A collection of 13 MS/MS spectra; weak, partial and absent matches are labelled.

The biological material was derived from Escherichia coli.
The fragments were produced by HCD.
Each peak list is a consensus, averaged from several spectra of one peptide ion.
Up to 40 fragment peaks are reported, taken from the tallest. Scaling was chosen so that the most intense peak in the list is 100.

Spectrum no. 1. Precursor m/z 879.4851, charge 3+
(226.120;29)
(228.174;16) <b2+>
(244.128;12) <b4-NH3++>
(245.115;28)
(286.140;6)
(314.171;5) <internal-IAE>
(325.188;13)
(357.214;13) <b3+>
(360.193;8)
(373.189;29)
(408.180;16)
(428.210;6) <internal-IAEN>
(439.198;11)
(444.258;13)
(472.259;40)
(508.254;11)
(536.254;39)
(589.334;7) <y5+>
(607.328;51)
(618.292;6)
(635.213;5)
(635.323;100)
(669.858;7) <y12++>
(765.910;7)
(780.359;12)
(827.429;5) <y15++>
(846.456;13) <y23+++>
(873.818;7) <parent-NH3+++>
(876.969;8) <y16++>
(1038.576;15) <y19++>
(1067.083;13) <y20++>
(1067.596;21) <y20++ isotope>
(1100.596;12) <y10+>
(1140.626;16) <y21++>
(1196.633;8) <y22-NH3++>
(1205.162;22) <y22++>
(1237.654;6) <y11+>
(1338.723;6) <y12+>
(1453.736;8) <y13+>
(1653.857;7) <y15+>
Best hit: VKEFGPLIVSIDTHGNNLIAENKK
Match confidence: 0.90
Molecular formula: C118H194N32O36

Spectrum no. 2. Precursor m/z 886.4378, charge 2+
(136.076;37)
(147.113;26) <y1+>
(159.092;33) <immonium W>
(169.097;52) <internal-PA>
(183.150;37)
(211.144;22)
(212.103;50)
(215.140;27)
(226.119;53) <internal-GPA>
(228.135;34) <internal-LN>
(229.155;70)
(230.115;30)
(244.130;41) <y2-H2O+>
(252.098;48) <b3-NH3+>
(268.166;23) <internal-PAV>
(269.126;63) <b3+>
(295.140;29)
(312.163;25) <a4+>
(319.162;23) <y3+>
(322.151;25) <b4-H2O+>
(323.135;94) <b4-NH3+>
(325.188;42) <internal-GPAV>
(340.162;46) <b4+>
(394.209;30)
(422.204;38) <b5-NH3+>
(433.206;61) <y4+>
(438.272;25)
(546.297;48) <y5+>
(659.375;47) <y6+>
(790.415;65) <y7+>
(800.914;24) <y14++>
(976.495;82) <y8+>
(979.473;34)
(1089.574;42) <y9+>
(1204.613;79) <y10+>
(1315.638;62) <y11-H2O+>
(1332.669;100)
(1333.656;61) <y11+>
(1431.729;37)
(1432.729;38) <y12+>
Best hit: NGPAVQ[+0.9840]DLWMLLNGDK
Match confidence: 0.99
Molecular formula: C78H122N20O25S

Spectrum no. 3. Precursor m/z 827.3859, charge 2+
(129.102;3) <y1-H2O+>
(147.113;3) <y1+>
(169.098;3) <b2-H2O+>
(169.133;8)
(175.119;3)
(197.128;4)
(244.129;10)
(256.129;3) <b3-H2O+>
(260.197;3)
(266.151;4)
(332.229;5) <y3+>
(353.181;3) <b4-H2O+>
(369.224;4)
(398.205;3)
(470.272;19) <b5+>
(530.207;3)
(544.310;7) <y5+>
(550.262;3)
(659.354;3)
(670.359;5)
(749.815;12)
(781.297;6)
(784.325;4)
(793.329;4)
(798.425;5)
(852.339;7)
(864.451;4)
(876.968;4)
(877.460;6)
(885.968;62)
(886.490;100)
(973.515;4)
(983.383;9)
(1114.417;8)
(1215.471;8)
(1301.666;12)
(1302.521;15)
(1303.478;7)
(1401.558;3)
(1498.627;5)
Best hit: VSSPVSTM[+15.9949]MACPDGKK
Match confidence: 0.45
Lower-ranked matches: VSSPVSTMM[+15.9949]ACPDGKK - 0.45

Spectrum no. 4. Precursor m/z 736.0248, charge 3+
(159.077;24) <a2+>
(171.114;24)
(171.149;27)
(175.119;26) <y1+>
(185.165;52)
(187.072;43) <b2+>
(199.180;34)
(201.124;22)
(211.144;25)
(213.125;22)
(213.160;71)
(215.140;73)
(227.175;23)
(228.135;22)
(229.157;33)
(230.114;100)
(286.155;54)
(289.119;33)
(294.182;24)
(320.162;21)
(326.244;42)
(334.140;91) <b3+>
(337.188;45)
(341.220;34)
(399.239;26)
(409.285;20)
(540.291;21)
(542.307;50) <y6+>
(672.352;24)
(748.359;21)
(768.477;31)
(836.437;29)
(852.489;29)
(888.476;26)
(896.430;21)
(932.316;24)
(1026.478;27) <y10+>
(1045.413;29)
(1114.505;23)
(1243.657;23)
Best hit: DAFVGPTLI[+31.9898]AYSMEHPGAAAR
Match confidence: 0.90
Molecular formula: C97H148N26O31S

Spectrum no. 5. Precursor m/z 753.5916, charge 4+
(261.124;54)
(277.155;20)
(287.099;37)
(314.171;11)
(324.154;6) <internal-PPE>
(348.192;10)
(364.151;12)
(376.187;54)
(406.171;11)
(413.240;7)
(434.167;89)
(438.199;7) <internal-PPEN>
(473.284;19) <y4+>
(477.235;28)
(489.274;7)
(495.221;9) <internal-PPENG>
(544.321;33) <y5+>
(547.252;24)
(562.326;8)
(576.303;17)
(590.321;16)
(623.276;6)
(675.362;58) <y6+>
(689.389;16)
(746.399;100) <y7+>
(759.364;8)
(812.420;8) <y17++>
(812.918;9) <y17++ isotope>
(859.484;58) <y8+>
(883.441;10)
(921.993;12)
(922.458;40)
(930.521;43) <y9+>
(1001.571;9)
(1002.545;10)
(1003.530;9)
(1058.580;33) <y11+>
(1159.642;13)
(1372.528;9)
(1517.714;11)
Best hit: GFGMSSDAYHM[+15.9949]TSPPENGAGAALAMANALR
Match confidence: 0.45
Lower-ranked matches: GFGM[+15.9949]SSDAYHMTSPPENGAGAALAMANALR - 0.40

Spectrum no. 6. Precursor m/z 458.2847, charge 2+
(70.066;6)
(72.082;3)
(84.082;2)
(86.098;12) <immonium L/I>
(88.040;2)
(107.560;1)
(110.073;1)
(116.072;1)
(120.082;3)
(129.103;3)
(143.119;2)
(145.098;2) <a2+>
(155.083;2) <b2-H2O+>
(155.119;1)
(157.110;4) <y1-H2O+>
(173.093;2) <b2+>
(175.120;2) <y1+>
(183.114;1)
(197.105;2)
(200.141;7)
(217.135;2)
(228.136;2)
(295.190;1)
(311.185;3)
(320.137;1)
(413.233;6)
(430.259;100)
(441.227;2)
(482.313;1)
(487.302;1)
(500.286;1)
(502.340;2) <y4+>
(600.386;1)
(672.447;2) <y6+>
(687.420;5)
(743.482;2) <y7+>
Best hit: ATAGILTIR
Match confidence: 0.90
Molecular formula: C40H74N12O12

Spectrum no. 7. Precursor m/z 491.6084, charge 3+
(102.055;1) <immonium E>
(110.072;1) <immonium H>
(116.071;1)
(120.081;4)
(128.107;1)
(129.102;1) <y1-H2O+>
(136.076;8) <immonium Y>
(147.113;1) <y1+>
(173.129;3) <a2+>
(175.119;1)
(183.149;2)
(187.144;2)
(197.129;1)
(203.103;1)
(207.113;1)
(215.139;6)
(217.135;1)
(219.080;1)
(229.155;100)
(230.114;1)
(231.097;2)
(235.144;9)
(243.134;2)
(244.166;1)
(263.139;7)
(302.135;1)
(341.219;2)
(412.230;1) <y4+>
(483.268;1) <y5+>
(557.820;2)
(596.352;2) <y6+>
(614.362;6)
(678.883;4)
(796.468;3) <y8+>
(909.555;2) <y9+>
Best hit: VTEAYLSLLAHGAK
Match confidence: 0.90
Molecular formula: C67H109N17O20

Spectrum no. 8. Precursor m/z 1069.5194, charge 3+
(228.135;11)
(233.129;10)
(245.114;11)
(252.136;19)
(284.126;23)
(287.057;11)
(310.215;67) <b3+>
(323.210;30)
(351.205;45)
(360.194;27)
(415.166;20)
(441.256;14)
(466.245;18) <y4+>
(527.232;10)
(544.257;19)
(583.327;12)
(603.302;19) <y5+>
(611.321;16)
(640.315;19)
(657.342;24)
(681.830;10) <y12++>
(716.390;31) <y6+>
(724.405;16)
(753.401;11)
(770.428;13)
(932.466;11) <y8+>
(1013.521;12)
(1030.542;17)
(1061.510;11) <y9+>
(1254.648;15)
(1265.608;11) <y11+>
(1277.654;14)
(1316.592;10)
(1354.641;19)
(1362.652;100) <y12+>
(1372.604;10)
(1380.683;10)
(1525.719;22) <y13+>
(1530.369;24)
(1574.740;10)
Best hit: PVLEFLQMLCEIGAHYPGFETDIHGAYR
Match confidence: 0.90
Molecular formula: C147H216N36O41S2

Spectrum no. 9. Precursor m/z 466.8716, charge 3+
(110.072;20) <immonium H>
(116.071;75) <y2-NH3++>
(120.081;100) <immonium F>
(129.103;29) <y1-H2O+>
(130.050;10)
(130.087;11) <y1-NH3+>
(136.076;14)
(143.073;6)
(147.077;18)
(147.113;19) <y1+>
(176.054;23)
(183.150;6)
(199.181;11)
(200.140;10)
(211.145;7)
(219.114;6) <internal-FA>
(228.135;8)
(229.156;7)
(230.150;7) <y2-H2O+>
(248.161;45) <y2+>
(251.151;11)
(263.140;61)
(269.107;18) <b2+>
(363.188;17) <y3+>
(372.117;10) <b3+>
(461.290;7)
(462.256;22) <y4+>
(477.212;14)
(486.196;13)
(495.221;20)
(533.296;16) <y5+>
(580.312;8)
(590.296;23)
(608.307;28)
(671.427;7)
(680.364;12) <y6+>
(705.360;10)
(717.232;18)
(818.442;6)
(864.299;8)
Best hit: MHCPFCFAVDTK
Match confidence: 0.99
Molecular formula: C62H91N15O16S3

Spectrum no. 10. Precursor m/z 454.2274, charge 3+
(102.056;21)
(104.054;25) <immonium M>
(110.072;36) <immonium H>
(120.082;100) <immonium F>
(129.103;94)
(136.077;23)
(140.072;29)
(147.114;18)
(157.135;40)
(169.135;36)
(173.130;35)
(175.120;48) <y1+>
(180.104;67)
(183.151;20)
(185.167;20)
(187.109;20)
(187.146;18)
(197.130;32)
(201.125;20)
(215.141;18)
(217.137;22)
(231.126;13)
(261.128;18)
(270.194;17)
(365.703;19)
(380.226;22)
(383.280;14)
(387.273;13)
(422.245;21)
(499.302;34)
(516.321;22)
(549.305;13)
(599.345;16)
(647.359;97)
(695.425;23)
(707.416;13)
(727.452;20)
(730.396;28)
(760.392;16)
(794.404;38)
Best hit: M[+15.9949]FSVDPATHLAR
Match confidence: 0.55

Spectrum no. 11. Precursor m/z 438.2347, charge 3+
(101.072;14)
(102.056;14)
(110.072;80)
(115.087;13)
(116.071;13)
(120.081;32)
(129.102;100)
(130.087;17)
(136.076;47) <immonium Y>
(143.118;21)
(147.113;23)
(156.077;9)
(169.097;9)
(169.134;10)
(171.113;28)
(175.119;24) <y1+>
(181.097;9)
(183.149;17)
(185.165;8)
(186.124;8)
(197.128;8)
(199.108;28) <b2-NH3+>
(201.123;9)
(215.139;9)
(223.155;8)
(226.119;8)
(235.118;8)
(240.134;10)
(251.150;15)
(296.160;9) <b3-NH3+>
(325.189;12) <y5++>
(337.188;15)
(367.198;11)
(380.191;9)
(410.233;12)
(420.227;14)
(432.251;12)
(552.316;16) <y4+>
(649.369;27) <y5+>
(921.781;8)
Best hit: SKPTYSPLTYR
Match confidence: 0.90
Molecular formula: C60H93N15O18

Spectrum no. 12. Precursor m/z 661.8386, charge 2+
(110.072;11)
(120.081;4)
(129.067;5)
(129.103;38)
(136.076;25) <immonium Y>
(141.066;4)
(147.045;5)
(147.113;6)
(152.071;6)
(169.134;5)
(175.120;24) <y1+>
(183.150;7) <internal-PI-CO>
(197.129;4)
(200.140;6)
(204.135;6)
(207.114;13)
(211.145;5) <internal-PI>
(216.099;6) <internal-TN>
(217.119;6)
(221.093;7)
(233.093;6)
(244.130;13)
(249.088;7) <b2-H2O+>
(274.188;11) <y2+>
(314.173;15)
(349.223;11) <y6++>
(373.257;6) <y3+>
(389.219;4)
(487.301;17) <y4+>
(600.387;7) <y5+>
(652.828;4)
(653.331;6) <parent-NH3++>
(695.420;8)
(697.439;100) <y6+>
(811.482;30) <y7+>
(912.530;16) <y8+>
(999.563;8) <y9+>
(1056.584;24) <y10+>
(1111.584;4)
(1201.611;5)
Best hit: AY[+31.9898]GSTNPINVVR
Match confidence: 0.99
Molecular formula: C56H91N17O20

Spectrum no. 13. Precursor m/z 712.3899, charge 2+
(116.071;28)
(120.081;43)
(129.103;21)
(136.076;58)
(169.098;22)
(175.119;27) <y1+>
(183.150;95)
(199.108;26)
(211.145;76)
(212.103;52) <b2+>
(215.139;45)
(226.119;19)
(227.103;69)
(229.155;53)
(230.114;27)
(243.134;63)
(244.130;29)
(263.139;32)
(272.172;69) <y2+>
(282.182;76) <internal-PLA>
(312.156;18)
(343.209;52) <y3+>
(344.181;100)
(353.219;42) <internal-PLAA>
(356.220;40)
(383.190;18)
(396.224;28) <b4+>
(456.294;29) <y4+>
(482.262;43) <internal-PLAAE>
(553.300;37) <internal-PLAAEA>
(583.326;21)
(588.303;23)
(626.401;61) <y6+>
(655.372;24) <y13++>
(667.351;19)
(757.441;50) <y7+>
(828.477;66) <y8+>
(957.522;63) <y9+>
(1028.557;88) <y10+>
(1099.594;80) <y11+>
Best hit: [+43.0058]-APLAAEAMGIIAPR
Match confidence: 0.99
Molecular formula: C62H106N18O18S